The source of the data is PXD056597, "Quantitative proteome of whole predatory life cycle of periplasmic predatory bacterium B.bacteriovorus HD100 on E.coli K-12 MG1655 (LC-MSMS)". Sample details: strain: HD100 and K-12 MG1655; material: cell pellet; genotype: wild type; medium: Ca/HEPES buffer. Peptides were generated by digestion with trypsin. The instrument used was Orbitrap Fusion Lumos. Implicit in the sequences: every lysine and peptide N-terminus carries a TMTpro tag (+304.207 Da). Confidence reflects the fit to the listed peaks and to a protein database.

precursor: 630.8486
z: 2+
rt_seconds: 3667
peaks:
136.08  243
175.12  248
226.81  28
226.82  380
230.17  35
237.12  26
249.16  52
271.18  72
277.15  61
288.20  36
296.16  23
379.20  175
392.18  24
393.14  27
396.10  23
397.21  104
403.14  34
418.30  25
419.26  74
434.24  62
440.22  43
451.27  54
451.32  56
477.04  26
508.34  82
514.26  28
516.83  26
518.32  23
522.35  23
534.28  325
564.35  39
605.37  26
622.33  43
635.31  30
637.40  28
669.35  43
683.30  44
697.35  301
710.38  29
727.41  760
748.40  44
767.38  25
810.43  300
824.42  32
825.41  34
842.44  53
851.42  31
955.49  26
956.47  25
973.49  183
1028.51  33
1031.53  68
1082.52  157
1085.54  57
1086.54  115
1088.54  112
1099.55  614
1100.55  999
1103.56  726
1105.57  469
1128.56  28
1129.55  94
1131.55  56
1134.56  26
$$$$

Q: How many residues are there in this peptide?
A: Peptide length = 7 residues.

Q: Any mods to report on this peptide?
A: No modifications to list.

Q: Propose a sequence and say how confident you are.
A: NDYLYLR (99%)

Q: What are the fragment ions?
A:
m/z 136.08: imm Y
m/z 175.12: y1
m/z 271.18: y2-NH3
m/z 288.20: y2
m/z 392.18: DYL internal
m/z 419.26: b1
m/z 434.24: y3-NH3
m/z 440.22: YLY internal
m/z 451.27: y3
m/z 534.28: b2
m/z 564.35: y4
m/z 622.33: p-NH3^2
m/z 669.35: a3
m/z 697.35: b3
m/z 710.38: y5-NH3
m/z 727.41: y5
m/z 810.43: b4
m/z 825.41: y6-NH3
m/z 842.44: y6
m/z 955.49: b5-H2O
m/z 956.47: b5-NH3
m/z 973.49: b5

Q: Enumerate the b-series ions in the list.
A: b1, b2, b3, b4 and b5.

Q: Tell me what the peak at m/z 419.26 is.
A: The annotation at m/z 419.26 is b1, which stands for the first residue (N), charge 1+.